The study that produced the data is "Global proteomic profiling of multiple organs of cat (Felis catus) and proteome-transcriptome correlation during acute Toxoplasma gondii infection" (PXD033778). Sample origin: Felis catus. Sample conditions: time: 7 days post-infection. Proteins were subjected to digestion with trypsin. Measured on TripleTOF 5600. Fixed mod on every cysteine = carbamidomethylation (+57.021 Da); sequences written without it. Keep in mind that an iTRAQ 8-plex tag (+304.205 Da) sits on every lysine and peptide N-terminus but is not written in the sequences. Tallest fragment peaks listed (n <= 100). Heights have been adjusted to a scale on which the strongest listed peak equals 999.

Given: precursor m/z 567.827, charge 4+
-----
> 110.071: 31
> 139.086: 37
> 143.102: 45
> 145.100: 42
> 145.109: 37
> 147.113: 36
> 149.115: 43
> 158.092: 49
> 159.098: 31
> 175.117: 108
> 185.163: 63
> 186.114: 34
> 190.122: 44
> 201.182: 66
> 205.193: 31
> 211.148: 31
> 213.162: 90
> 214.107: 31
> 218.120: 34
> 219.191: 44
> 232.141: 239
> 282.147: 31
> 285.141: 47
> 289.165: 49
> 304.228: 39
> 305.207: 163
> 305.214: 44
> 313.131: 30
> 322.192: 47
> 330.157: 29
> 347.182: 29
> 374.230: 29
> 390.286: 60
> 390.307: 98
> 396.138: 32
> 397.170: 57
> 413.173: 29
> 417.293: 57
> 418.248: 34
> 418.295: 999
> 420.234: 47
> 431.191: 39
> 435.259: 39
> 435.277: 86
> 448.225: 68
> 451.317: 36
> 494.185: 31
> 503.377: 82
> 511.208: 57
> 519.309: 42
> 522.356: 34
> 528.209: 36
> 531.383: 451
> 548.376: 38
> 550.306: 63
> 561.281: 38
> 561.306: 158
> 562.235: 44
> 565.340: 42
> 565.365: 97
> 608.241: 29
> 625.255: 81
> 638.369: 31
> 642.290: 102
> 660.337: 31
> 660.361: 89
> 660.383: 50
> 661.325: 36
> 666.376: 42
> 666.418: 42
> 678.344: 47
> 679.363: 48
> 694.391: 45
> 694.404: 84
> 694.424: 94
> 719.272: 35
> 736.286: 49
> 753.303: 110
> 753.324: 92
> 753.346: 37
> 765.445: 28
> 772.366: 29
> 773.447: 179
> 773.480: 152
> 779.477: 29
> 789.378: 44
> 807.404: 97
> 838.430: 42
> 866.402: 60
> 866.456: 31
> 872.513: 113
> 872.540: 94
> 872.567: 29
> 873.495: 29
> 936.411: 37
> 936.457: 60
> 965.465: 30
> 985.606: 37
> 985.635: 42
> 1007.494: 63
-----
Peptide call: LLPPSDNNQIVLVITDGR
Match probability: 99%
Modifications: only the fixed ones
Elemental formula: C93[13C]7H170N27[15N]O31
Explained intensity: 40%
Organism: Felis catus
Precursor neutral mass: 2267.279 Da
Annotation: {"y1": 175.117, "y2": 232.141, "y5": 561.306, "y6": 660.361, "y7": 773.447, "y8": 872.513, "y9": 985.606, "b1": 418.295, "b2": 531.383, "y1-NH3": 158.092, "y4-NH3": 431.191, "a1": 390.307, "a2": 503.377, "internal-PPSD": 397.170, "internal-PPSDNN": 625.255, "tag ion": 305.214}